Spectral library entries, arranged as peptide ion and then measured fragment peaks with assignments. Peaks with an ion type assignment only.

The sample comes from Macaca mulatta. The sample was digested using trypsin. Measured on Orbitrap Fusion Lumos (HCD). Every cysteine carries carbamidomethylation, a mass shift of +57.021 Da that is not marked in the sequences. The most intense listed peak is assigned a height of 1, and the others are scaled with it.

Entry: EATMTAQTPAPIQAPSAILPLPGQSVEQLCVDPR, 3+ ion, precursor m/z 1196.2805
1807.958 0.062 (y16)
1694.856 0.558 (y15)
1484.721 0.311 (y13)
1411.688 0.128 (b14)
1394.688 0.057 (b14-H2O isotope)
1393.687 0.052 (b14-H2O)
1340.647 0.051 (b13)
1202.586 0.082 (y10)
1016.488 0.075 (y8)
1002.458 0.078 (b10)
887.441 0.052 (y7)
847.930 0.038 (y15++)
834.370 0.116 (b8)
816.363 0.129 (b8-H2O)
759.384 0.036 (y6)
742.864 0.133 (y13++)
733.320 0.059 (b7)
715.310 0.034 (b7-H2O)
646.298 0.058 (y5)
605.266 0.039 (b6)
587.249 0.061 (b6-H2O)
578.331 0.109 (int(PAPIQA))
516.216 0.045 (b5-H2O)
507.292 0.056 (int(PAPIQ))
482.299 0.047 (int(PSAIL))
410.242 0.062 (int(APIQ))
369.214 0.085 (int(PSAI))
339.204 0.044 (int(PIQ))
283.141 0.064 (int(PGQ))
272.172 1.000 (y2)
256.130 0.078 (int(APS))
238.119 0.096 (int(APS-H2O))
211.144 0.041 (int(PI))
183.149 0.077 (int(PI-CO))
175.119 0.038 (y1)
Conf.: 99%

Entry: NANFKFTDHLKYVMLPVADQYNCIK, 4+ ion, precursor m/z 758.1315
1207.580 0.327 (y10)
1188.585 0.136 (b10)
1110.528 0.228 (y9)
1075.499 0.068 (b9)
1011.459 1.000 (y8)
1010.033 0.074 (b17++)
994.438 0.094 (y8-NH3)
993.449 0.059 (y8-H2O)
940.423 0.599 (y7)
938.442 0.104 (b8)
911.972 0.627 (b15++)
903.461 0.071 (b15-NH3++)
855.431 0.214 (b14++)
825.398 0.293 (y6)
808.370 0.232 (y6-NH3)
789.909 0.127 (b13++)
722.361 0.051 (b6)
697.337 0.546 (y5)
640.669 0.144 (b16+++)
604.295 0.261 (y10++)
538.253 0.054 (b9++)
534.273 0.285 (y4)
447.201 0.079 (b4)
420.229 0.117 (y3)
383.194 0.135 (int(PVAD))
315.131 0.047 (int(ADQ))
300.131 0.090 (b3)
268.166 0.108 (int(PVA))
260.197 0.046 (y2)
244.094 0.078 (int(DQ))
197.129 0.171 (int(PV))
186.087 0.128 (b2)
169.134 0.302 (int(PV-CO))
158.093 0.084 (a2)
Conf.: 99%

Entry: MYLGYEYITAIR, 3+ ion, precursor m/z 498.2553
757.320 0.094 (b6)
736.439 0.162 (y6)
573.373 0.263 (y5)
463.219 0.072 (int(LGYE))
460.289 1.000 (y4)
359.241 0.213 (y3)
295.112 0.093 (b2)
267.117 0.215 (a2)
175.119 0.123 (y1)
173.091 0.047 (int(TA))
136.076 0.539 (Y immonium)
Conf.: 99%

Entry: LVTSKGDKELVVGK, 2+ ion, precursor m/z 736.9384
1269.751 0.335 (b12)
1261.719 0.419 (y12 isotope)
1260.717 0.360 (y12)
1170.680 0.476 (b11)
1159.678 0.157 (y11)
1071.602 0.183 (b10)
958.521 0.448 (b9)
944.541 0.746 (y9)
727.940 0.258 (precursor-H2O++)
630.863 0.957 (y12++)
621.858 0.166 (y12-H2O++)
580.340 0.315 (y11++)
536.824 0.160 (y10++)
402.272 0.320 (y4)
314.208 0.229 (b3)
303.203 0.894 (y3)
216.134 0.182 (int(SK))
213.160 0.809 (b2)
204.134 0.971 (y2)
186.124 0.166 (y2-H2O)
185.165 1.000 (a2)
147.112 0.245 (y1)
129.102 0.758 (y1-H2O)
Conf.: 99%